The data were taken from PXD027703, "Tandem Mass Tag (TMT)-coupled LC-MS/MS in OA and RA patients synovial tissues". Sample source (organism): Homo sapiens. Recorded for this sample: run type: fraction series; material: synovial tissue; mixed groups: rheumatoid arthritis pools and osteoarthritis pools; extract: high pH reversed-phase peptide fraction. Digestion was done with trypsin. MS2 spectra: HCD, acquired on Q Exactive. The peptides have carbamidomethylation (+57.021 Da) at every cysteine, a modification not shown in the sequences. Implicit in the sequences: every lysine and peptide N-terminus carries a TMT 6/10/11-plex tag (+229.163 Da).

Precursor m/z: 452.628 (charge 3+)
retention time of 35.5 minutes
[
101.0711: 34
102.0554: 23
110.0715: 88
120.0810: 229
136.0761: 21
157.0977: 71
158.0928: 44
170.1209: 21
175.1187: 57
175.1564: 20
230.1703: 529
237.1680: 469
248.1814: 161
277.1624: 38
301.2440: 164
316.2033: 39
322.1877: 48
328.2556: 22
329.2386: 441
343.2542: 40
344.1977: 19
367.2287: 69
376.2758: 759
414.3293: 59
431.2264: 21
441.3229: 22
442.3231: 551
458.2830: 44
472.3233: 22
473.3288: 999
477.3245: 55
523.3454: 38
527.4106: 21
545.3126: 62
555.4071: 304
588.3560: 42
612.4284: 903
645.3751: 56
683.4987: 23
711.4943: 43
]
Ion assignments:
376.28	y1 +K
473.33	y2 +P
237.17	y2²⁺
588.36	y3 +D
645.38	y4 +G
329.24	b1 +V
442.32	b2 +L
555.41	b3 +L
612.43	b4 +G
711.49	b5 +V
301.24	a1
414.33	a2
527.41	a3
683.50	a5
157.10	GV internal
230.17	whole tag
Candidate: VLLGVGDPK (confidence 0.99)
Modifications: only the fixed ones
Bonds covered: 8 of 8
Protein match: Nucleolar protein 56 (NOP56, O00567)
Protein positions: 91-99
Neutral mass: 1354.862 Da
Residues the ladder does not order: none